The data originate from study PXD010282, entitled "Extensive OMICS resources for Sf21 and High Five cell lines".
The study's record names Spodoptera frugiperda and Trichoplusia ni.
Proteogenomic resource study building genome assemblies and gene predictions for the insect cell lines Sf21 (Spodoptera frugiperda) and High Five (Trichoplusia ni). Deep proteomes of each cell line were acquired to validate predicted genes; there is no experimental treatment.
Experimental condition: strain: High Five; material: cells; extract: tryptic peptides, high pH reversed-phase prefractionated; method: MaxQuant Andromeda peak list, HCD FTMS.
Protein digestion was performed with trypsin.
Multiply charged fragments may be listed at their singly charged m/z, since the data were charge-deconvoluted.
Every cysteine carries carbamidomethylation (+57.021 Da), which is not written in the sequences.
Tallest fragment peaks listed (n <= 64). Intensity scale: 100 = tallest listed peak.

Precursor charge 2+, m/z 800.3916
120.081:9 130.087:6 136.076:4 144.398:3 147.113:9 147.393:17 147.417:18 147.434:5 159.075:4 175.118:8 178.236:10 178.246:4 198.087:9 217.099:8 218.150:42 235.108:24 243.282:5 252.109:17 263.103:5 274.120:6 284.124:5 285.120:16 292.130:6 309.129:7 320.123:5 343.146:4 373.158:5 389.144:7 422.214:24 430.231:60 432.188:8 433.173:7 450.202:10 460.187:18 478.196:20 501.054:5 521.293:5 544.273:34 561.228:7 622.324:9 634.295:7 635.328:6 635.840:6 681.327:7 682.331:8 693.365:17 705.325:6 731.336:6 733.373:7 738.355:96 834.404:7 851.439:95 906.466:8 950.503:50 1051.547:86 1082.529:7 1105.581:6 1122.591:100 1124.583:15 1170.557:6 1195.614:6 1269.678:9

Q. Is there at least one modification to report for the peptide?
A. Yes. Modification list: deamidation on N4.

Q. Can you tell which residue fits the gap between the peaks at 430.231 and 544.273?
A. Here the gap is 114.042, a match for asparagine (N) with its residue mass of 114.043.

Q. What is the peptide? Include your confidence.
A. ASGN(deam)FATVIGHNPDAK - 0.98

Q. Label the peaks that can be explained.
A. {"immonium F": 120.081, "y1-NH3": 130.087, "y1": 147.113, "b2": 159.075, "b3-H2O": 198.087, "y2": 218.150, "internal N(deam)F-CO": 235.108, "internal HN": 252.109, "internal N(deam)F": 263.103, "internal PDA": 284.124, "internal GHN": 309.129, "internal GN(deam)F": 320.123, "internal IGHN": 422.214, "y4": 430.231, "a5": 450.202, "b5-H2O": 460.187, "b5": 478.196, "y5": 544.273, "b13++": 634.295, "y12++": 635.328, "y6": 681.327, "b8-H2O": 731.336, "y7": 738.355, "y8-NH3": 834.404, "y8": 851.439, "y9": 950.503, "y10": 1051.547, "y11-NH3": 1105.581, "y11": 1122.591, "b12": 1170.557, "y12": 1269.678}

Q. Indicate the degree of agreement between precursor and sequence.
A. The error is -0.1 ppm relative to the theoretical m/z of 800.3917.

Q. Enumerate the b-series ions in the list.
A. b2, b5, b12 and b13.